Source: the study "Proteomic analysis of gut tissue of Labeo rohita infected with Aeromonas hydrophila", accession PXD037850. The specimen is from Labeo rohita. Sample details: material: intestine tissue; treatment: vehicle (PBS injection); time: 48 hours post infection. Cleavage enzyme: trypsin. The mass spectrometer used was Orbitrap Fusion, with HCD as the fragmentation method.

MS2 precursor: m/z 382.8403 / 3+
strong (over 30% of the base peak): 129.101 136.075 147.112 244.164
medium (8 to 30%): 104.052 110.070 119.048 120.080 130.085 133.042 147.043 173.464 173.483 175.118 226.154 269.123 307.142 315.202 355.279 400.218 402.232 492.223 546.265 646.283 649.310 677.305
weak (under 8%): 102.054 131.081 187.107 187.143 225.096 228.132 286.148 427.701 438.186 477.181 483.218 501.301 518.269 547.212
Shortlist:
  YERPYMC(cam)K [0.99]
Formula: C50H75N13O14S2; Order taken from the database: R3-P4
Annotation: y1 at 147.112, y2 at 307.142, y3 at 438.186, y6²⁺ at 427.701, y7²⁺ at 492.223, b4 at 546.265, y1-H2O at 129.101, y1-NH3 at 130.085, y7-H2O²⁺ at 483.218, a4 at 518.269, Imm-E at 102.054, Imm-M at 104.052, Imm-C(cam) at 133.042, Imm-Y at 136.075
Likely also present: VKGDMDVSAPK (3+, m/z 382.87): y2 at 244.164, y3 at 315.202, b4 at 400.218, y4 at 402.232, y5 at 501.301, b6 at 646.283